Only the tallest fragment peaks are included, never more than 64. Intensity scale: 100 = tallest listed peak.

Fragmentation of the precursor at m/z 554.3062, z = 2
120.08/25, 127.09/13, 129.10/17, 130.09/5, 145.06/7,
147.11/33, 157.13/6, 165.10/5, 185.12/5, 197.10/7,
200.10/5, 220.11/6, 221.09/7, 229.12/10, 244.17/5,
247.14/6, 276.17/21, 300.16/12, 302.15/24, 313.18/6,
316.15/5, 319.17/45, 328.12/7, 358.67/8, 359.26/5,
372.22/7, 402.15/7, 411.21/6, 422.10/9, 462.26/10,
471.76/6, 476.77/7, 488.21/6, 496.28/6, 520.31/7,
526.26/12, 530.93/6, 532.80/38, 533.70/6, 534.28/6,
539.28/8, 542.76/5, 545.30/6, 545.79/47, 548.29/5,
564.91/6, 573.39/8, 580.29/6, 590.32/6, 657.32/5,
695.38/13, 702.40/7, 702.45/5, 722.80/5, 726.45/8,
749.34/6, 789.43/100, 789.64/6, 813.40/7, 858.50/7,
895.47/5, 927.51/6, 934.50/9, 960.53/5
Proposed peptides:
#1 FK(carb)SLDDVIK, 0.90
Calculated mass: 1106.5972 Da
Error: +0.6 ppm
Explained intensity: 49%
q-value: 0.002
Source protein: Aldehyde dehydrogenase 1A1 (ALDH1A1, P00352)
Residues: 411-419
Observed mass: 1106.598 Da
Fragment assignments: 120.08 imm. F | 129.10 y1-H2O | 130.09 y1-NH3 | 147.11 y1 | 229.12 int. LD | 302.15 b2-NH3 | 316.15 int. SLD | 319.17 b2 | 359.26 y3 | 372.22 int. K(carb)SL | 471.76 y8-H2O(2+) | 545.30 p-H2O(2+) | 545.79 p-NH3(2+) | 702.40 y6 | 749.34 b6 | 789.43 y7 | 960.53 y8

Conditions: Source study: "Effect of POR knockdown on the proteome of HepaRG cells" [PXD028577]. The sample material stems from Homo sapiens. Recorded for this sample: strain: HepaRG; material: differentiated HepaRG cells; genotype: vector control. Enzyme used for proteolysis: trypsin. Mass spectrometer: 6550 iFunnel Q-TOF LC/MS.